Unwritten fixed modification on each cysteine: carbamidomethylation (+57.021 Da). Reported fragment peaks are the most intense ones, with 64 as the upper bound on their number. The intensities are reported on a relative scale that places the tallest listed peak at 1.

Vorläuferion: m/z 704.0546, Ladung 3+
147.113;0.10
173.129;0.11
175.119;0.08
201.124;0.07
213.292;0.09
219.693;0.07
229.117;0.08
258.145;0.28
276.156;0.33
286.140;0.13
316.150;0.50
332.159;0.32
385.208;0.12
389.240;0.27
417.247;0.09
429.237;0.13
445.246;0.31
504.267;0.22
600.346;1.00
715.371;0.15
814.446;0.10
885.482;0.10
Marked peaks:
  175.12 y1
  286.14 internal GLD
  385.21 b4
  600.35 y6
  715.37 y7
  814.45 y8
  885.48 y9
Sequences that fit:
  VGLDVGGTKIDAVAVDPSGAIR: probable, 90%
PTMs: none
Calculated monoisotopic mass: 2109.1430 Da
Mass error: -0.5 ppm
Cleavages seen: 6 of 21
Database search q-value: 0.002
Precursor neutral mass: 2109.142 Da

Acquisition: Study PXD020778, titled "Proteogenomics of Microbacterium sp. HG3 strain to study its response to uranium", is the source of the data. The analysed material came from Microbacterium sp. Experimental condition: strain: HG3. Protease for the digest: trypsin. Instrument used: Q Exactive HF.